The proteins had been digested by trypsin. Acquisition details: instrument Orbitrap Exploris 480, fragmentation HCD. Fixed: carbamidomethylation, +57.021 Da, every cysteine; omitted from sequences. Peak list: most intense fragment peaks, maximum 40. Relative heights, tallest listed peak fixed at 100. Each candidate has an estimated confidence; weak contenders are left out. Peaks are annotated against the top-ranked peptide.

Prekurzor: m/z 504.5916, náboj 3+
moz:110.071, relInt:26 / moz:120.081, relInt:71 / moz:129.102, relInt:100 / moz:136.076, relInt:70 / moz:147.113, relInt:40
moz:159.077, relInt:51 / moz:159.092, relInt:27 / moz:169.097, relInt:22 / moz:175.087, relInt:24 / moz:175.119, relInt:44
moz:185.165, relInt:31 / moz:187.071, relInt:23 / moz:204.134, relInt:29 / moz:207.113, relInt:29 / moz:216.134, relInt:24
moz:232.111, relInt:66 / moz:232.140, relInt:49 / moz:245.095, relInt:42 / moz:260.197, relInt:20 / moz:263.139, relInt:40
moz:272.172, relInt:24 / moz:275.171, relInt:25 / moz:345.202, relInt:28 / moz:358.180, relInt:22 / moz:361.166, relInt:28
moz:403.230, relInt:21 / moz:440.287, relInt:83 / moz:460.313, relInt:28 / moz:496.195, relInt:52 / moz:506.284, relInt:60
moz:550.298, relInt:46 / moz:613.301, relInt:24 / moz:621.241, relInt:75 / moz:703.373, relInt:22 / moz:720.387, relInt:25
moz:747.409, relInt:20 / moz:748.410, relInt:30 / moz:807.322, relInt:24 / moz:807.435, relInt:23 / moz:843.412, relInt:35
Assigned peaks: y1 = 175.119, y2 = 272.172, y4 = 506.284, y11++ = 613.301, b2 = 216.134, b9 = 843.412, H immonium = 110.071, Y immonium = 136.076
First choice: SKAPN[Deamidated]GLSSYPHPR (confidence 0.80); else something else (confidence 0.20)